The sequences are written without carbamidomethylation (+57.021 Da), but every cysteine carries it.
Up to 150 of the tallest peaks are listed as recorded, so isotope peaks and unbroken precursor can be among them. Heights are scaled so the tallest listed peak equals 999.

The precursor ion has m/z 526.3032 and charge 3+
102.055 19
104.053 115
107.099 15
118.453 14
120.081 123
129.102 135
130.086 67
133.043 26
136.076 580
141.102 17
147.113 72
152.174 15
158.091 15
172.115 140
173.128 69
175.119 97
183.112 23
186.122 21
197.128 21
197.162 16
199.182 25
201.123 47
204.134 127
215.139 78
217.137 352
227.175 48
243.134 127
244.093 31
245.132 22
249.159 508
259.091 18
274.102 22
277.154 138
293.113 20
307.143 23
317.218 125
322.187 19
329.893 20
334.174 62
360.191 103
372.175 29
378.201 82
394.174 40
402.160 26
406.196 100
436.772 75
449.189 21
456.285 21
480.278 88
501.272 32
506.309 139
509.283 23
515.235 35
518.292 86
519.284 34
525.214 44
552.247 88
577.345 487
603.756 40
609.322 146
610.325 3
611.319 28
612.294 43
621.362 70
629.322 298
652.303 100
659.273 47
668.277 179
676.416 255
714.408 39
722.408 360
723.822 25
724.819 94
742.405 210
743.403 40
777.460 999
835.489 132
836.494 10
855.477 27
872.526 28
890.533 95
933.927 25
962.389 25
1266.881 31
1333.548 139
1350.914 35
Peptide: KVSADQILLEYLGK
Conf.: almost certain, 99%
PTMs: none
Explained intensity: 33%
Protein's organism: Drosophila melanogaster
Neutral mass: 1575.888 Da
Interpreted peaks:
Imm-Y: 136.076
y6: 722.408
b6: 629.322
b7: 742.405
y5: 609.322
y1-H2O: 129.102
y7: 835.489
y2: 204.134
y3: 317.218
internal LEY: 406.196
y4: 480.278
y1: 147.113
y1-NH3: 130.086
internal YLG: 334.174
b6-NH3: 612.294
b7 iso1: 743.403
a7: 714.408
b5: 501.272
b6-H2O: 611.319
b8: 855.477
internal SADQ: 402.160
internal SAD: 274.102
y2-H2O: 186.122
Imm-E: 102.055
y7 iso1: 836.494
y5 iso1: 610.325

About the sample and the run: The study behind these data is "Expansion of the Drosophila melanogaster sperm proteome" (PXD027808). Derived from Drosophila melanogaster. Experimental condition: strain: w1118; material: sperm from seminal vesicles; time: 7 days old; medium: cornmeal medium. Digestion of the proteins employed trypsin. Spectra were acquired on Q Exactive.